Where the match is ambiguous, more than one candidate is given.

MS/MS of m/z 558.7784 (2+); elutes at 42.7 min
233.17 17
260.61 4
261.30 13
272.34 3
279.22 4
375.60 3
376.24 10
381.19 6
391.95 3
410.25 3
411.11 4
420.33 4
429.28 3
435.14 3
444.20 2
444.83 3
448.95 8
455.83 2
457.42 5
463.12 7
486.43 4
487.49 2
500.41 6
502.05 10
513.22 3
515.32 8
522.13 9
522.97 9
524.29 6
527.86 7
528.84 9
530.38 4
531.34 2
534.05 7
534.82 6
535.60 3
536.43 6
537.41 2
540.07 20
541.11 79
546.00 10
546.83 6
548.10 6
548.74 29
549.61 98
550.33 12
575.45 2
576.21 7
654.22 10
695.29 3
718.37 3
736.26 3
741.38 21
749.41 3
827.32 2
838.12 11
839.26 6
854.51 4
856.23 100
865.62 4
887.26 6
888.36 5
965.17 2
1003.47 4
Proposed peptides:
- LFDSIC(cam)NNK(+6), probability 99%
Monoisotopic mass: 1115.5377 Da
Share of listed intensity explained: 58%
Backbone bonds with an ion: 6 of 8
Precursor neutral mass: 1115.542 Da
Peaks accounted for: 381.19 is y3, 541.11 is y4, 654.22 is y5, 741.38 is y6, 856.23 is y7, 1003.47 is y8, 502.05 is y8 2+, 261.30 is b2, 376.24 is b3, 463.12 is b4, 576.21 is b5, 736.26 is b6, 718.37 is b6-H2O, 233.17 is a2, 549.61 is parent-H2O 2+

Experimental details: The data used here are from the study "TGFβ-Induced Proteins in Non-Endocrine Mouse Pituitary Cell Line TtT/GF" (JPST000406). The sample is from Mus musculus. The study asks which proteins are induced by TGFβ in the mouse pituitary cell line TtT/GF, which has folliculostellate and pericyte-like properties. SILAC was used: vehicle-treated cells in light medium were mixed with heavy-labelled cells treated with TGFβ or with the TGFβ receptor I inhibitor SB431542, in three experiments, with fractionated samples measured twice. The protease here was trypsin. Instrument of acquisition: LTQ Orbitrap. Fragment tolerance: 0.5 m/z.